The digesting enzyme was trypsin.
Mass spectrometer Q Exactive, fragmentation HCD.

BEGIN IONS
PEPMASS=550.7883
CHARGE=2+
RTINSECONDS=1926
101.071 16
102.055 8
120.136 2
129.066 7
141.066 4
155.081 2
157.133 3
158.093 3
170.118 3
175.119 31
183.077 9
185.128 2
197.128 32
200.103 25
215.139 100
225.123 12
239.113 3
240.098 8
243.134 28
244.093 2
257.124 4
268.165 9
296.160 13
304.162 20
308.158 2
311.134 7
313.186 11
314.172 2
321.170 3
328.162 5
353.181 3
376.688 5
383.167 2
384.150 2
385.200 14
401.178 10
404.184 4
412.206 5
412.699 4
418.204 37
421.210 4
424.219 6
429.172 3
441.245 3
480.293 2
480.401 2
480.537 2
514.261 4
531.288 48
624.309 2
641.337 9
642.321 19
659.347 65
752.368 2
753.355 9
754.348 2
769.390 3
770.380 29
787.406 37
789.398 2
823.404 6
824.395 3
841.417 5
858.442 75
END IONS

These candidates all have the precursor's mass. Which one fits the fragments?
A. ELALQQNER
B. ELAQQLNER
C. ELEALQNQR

ELAQQLNER, choice B. Matched b and y ions by option: 7 for A, 9 for B and 3 for C.

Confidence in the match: 99%
Labelled peaks:
y1 175.119
y2 304.162
y3 418.204
y4 531.288
y5 659.347
y6 787.406
y7 858.442
b2 243.134
b3 314.172
y1-NH3 158.093
y3-NH3 401.178
y4-NH3 514.261
y5-H2O 641.337
y5-NH3 642.321
y5-H2O++ 321.170
y6-H2O 769.390
y6-NH3 770.380
y6-H2O++ 385.200
y7-NH3 841.417
y7-NH3++ 421.210
b2-H2O 225.123
b3-H2O 296.160
b4-H2O 424.219
a1 102.055
a2 215.139
int. LA-CO 157.133
int. LA 185.128
int. AQ 200.103
int. NE 244.093
int. QQ 257.124
int. LAQ 313.186
int. AQQ 328.162
int. LAQQ 441.245
imm(Q) 101.071